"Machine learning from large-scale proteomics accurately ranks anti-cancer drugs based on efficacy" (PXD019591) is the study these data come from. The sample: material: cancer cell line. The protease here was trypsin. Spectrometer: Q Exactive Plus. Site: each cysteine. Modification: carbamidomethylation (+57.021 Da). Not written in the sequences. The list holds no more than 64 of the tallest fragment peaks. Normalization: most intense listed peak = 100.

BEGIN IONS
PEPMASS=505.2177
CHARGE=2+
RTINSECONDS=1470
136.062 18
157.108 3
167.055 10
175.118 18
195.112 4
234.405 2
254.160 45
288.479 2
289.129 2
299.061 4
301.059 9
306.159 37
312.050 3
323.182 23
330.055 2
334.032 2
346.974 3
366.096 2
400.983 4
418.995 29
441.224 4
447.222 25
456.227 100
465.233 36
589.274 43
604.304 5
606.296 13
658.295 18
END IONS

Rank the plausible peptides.
RPS[Phospho]PGEMR (confidence 99%)

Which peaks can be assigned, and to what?
175.118 is y1; 306.159 is y2; 589.274 is y5; 254.160 is b2; 157.108 is y1-H2O; 289.129 is y2-NH3; 658.295 is y6-H3PO4; 323.182 is b3-H3PO4; 606.296 is b6-H3PO4; 456.227 is p-H3PO4^2+

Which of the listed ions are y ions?
y1, y2 and y5.

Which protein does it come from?
Phostensin (PPP1R18, Q6NYC8), residues 123 to 130.

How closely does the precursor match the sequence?
m/z (calc) = 505.2179; error = -0.4 ppm.